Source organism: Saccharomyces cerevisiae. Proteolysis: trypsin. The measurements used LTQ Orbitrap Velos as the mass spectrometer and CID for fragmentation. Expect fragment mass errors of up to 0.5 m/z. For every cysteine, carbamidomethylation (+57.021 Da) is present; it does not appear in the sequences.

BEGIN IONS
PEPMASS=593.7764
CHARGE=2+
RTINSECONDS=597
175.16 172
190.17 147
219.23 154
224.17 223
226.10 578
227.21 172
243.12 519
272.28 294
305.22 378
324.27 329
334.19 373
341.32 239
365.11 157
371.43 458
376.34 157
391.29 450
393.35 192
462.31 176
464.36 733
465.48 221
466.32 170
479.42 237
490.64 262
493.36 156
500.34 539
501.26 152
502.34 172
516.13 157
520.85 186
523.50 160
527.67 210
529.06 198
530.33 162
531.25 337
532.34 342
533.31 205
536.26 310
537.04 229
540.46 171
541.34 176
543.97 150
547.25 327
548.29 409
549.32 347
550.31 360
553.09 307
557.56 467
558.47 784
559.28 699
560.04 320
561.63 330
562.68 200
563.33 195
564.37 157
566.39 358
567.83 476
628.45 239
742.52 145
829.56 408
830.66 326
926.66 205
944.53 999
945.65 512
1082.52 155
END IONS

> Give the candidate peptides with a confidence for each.
- NQDSNQEFAK[Label:13C(6)] (99%)

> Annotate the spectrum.
944.53 [y8], 500.34 [y4], 243.12 [b2], 945.65 [y8 isotope], 371.43 [y3], 829.56 [y7], 628.45 [y5], 341.32 [b3-NH3], 224.17 [y2], 541.34 [b5-H2O], 501.26 [y4 isotope], 742.52 [y6]

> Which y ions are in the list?
y2, y3, y4, y5, y6, y7 and y8.

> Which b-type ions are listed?
b2.